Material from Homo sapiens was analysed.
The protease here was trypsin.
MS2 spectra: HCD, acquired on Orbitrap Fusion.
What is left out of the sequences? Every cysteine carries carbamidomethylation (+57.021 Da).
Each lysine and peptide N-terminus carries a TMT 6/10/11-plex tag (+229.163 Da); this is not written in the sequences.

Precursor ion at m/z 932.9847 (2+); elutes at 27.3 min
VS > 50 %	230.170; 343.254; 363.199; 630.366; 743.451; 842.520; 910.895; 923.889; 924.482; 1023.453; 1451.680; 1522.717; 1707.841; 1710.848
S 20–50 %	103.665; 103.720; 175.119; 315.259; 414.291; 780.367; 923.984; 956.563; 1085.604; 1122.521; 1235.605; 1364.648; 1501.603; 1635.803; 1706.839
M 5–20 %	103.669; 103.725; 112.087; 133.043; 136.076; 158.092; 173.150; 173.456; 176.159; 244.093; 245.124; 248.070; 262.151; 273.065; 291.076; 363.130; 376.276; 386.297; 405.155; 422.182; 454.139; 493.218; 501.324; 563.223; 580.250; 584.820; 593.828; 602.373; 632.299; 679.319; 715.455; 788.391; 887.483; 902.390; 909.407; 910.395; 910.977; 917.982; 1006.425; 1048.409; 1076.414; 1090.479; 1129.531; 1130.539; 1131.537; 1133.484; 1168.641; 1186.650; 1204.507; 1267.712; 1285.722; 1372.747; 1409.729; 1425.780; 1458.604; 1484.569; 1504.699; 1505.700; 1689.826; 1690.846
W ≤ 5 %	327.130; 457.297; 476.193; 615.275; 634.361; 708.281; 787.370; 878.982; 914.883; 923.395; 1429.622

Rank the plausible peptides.
  IASELVNETVSACSR	99%

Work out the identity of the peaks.
y(1) 175.12; y(2) 262.15; y(3) 422.18; y(4) 493.22; y(5) 580.25; y(6) 679.32; y(7) 780.37; y(8) 909.41; y(9) 1023.45; y(10) 1122.52; y(11) 1235.61; y(12) 1364.65; y(13) 1451.68; y(14) 1522.72; b(1) 343.25; b(2) 414.29; b(3) 501.32; b(4) 630.37; b(5) 743.45; b(6) 842.52; b(7) 956.56; b(8) 1085.60; b(9) 1186.65; b(10) 1285.72; b(11) 1372.75; b(14) 1690.85; y(1)-NH3 158.09; y(2)-NH3 245.12; y(3)-NH3 405.16; y(4)-NH3 476.19; y(5)-NH3 563.22; y(9)-NH3 1006.43; y(14)-H2O 1504.70; y(14)-NH3 1505.70; b(9)-H2O 1168.64; b(10)-H2O 1267.71; b(12)-H2O 1425.78; a(1) 315.26; a(2) 386.30; a(4) 602.37; a(5) 715.46; precursor-H2O²⁺ 923.98; internal NE 244.09; internal CS 248.07; R-NH3 immonium 112.09; C(cam) immonium 133.04; intact tag 230.17; precursor-H2O²⁺ iso1 924.48

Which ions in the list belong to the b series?
b1, b2, b3, b4, b5, b6, b7, b8, b9, b10, b11 and b14.

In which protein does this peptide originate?
A-kinase anchor protein 3 (AKAP3, O75969), residues 174 to 188.

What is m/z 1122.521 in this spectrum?
The m/z 1122.521 peak is y(10), meaning the last 10 residues (VNETVSACSR), charge 1+.